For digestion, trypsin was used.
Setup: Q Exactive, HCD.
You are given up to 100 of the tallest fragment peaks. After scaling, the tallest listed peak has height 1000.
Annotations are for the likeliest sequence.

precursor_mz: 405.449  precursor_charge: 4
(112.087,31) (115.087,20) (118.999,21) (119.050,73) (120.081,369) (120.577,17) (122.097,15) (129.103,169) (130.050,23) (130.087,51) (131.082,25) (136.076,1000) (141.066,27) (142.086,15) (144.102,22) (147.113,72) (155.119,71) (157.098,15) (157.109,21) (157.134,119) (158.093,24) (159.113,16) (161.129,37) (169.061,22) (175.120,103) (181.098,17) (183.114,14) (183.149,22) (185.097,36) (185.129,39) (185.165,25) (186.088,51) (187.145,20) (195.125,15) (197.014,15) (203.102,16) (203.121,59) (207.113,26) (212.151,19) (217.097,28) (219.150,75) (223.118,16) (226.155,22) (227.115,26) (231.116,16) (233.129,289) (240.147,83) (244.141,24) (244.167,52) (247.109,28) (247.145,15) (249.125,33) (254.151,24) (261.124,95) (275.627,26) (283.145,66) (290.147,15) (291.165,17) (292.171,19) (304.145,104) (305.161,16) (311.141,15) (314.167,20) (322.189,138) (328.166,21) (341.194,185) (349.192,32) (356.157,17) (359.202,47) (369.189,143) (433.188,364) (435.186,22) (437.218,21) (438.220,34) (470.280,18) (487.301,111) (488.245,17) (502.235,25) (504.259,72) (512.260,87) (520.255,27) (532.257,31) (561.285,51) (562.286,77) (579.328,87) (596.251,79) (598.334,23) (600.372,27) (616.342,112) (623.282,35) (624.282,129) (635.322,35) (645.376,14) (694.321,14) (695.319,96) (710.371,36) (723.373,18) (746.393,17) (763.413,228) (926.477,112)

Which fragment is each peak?
147.113,y(1) +K
244.167,y(2) +P
487.301,y(4) +SR
616.342,y(5) +E
763.413,y(6) +F
926.477,y(7) +Y
304.145,b(2) +RM(ox)
433.188,b(3) +E
217.097,b(3)++
596.251,b(4) +Y
129.103,y(1)-H2O
130.087,y(1)-NH3
226.155,y(2)-H2O
598.334,y(5)-H2O
746.393,y(6)-NH3
240.147,b(2)-CH4SO
369.189,b(3)-CH4SO
532.257,b(4)-CH4SO
233.129,internal YP-CO
244.141,internal SR
261.124,internal YP
283.145,internal YF-CO
311.141,internal YF
341.194,internal SRP
520.255,internal FESR
112.087,imm. R-NH3
120.081,imm. F
136.076,imm. Y

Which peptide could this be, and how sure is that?
RM(ox)EYPYFESRPK
P(correct): 99%